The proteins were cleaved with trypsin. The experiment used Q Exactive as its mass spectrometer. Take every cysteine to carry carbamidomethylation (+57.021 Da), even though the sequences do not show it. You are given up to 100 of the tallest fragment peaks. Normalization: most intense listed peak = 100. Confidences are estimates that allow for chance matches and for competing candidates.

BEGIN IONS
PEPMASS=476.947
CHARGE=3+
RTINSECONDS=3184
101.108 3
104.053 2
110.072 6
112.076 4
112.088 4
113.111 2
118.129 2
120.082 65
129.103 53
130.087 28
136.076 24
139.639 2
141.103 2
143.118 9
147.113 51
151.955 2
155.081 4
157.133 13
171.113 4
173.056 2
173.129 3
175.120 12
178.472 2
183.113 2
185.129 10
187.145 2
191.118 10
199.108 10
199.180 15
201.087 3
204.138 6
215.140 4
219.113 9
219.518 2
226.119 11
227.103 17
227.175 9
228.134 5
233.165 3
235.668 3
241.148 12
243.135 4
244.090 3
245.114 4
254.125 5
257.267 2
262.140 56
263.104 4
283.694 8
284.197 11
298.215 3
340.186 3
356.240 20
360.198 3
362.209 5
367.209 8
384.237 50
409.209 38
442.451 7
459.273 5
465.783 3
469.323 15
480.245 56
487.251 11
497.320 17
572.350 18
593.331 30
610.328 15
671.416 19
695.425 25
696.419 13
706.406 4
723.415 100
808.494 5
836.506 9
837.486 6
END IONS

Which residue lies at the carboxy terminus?
K, lysine.

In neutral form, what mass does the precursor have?
A neutral mass of 1427.819 Da follows from (m/z − 1.00728) × 3.

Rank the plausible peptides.
LNRIPEIIAFDK
Conf.: high

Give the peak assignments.
y1: 147.113
y2: 262.140
y3: 409.209
y4: 480.245
y5: 593.331
b2: 228.134
b3: 384.237
b4: 497.320
b6: 723.415
b6 2+: 362.209
b7: 836.506
y1-H2O: 129.103
y1-NH3: 130.087
y2-NH3: 245.114
b3-NH3: 367.209
a3: 356.240
a4: 469.323
a6: 695.425
IA-CO internal: 157.133
IA internal: 185.129
AF-CO internal: 191.118
PE-CO internal: 199.108
II-CO internal: 199.180
EI-CO internal: 215.140
AF internal: 219.113
PE internal: 227.103
II internal: 227.175
EI internal: 243.135
FD internal: 263.104
IIA internal: 298.215
IPE internal: 340.186
immonium K: 101.108
immonium R-NH3: 112.088
immonium F: 120.082

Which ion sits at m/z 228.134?
It is b2 at m/z 228.134: the first 2 residues (LN), charge 1+.

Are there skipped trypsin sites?
The peptide has 1, after R3.

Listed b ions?
b2, b3, b4, b6 and b7.

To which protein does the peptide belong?
Polysaccharide deacetylase (TPHV1_420004, A0A0B7GW43, Treponema phagedenis), residues 57 to 68.